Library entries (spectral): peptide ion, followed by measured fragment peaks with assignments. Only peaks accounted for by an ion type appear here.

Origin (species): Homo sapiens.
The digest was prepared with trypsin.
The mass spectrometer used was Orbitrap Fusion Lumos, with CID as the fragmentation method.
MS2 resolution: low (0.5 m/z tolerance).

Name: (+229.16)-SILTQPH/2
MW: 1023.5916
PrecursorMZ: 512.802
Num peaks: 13
156.1 3 y1
235.1 33 y2-H2O
253.2 30 y2
364.1 3 y3-NH3
430.3 4 b2
482.2 5 y4
503.9 58 precursor-H2O++
543.4 10 b3
626.4 5 b4-H2O
644.5 10 b4
754.5 18 b5-H2O
772.5 100 b5
773.4 5 b5 iso1
Certainty: 0.99

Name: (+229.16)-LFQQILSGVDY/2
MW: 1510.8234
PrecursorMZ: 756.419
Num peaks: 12
453.2 14 y4
540.3 40 y5
618.5 14 b3
653.3 29 y6
728.5 17 b4-H2O
747.4 71 precursor-H2O++
859.5 59 b5
972.6 100 b6
973.5 16 b6 iso1
1059.6 42 b7
1116.7 33 b8
1215.8 21 b9
Certainty: 0.99

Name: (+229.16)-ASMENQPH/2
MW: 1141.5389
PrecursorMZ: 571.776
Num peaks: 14
235.2 21 y2-H2O
253.1 26 y2
363.1 2 y3-H2O
364.2 3 y3-NH3
495.3 4 y4
519.3 6 b3
520.4 2 b3 iso1
563.1 55 precursor-H2O++
648.4 11 b4
762.4 13 b5
862.5 10 a6
873.4 2 b6-NH3
890.4 100 b6
891.5 7 b6 iso1
Certainty: 0.99

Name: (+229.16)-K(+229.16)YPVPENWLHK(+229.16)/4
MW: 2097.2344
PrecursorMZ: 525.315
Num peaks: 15
159.1 4 imm W
257.3 28 y2++
376.2 40 y1
463.8 14 y5++
474.0 27 b4++
496.2 5 y2-NH3
513.3 68 y2
514.4 18 y2 iso1
575.2 14 b10+++
577.2 10 y7++
586.9 35 b6++
626.3 8 y3 or y8++
644.0 100 b7++
737.2 88 b8++
793.7 42 b9++
Certainty: 0.99